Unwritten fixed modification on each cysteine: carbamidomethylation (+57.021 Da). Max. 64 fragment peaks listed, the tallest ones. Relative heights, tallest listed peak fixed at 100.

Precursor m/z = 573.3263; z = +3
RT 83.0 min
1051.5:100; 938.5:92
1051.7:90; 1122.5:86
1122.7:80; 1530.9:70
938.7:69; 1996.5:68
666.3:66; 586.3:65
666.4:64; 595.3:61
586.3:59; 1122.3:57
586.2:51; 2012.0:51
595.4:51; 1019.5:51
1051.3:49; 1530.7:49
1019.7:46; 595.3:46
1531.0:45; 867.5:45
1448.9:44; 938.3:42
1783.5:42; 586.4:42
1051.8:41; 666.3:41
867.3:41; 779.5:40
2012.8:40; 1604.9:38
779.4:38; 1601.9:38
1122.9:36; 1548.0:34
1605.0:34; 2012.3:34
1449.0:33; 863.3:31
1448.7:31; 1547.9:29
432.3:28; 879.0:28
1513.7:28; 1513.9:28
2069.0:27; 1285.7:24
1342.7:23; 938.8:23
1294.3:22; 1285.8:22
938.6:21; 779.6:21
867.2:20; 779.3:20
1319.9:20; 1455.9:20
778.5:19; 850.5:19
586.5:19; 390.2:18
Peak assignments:
390.2: y4
586.3: y6 +PV
1319.9: y12
1448.9: y13 +E
1548.0: y14 +V
1604.9: y15 +G
778.5: b7
1019.5: b9 +IQ
Rank 1: LGVEIEHIQIPVSAGR
Probability: 50%
Not ruled out: another sequence or form (50%)
Precursor neutral mass: 1716.957 Da

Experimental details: The study's record names Mycoplasmoides genitalium G37 and Mycoplasma mycoides subsp. capri str. GM12. The sample: strain: JCVI-Syn3A; material: membrane-enriched cell fraction; genotype: synthetic minimal genome; medium: SP4 medium with 3 mg/mL maltose; time: stationary phase; extract: trypsin/Lys-C digest, C18 cleanup. The proteins underwent trypsin digestion. What were the spectra measured on? LTQ Orbitrap Velos Pro. MS2 resolution: low (0.5 m/z tolerance).